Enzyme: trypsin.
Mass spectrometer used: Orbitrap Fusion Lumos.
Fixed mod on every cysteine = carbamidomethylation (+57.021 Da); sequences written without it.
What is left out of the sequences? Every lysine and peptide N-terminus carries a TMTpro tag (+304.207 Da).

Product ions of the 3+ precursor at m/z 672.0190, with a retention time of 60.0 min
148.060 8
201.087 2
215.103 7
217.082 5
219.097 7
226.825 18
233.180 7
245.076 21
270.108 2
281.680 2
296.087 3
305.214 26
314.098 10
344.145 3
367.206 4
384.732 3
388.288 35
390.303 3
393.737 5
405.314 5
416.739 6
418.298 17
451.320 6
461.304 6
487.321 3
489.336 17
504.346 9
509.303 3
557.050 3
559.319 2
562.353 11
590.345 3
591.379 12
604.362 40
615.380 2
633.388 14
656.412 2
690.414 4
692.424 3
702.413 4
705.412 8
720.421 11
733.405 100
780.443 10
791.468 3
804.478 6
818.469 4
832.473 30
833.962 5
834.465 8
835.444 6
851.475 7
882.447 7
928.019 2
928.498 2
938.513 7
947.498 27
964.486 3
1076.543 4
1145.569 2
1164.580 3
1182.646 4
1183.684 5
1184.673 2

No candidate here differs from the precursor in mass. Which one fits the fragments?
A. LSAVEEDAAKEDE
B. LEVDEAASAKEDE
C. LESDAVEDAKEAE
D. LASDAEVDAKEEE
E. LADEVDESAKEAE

LADEVDESAKEAE, listed as E.

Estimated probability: 0.99
Annotated peaks:
148.060	y1
201.087	y2-H2O
215.103	internal-VD
217.082	internal-ES
219.097	y2
245.076	internal-DE
305.214	intact tag
344.145	internal-DEV
390.303	a1
418.298	b1
489.336	b2
504.346	internal-AK
562.353	internal-KE
591.379	internal-SAK
604.362	b3
615.380	internal-AKE-H2O
633.388	internal-AKE
705.412	a4
720.421	internal-ESAK
733.405	b4
780.443	y4
804.478	a5
832.473	b5
833.962	b10++
834.465	b10++ M+1
851.475	y5
938.513	y6
947.498	b6
1076.543	b7
1145.569	b8-H2O
1164.580	y8-H2O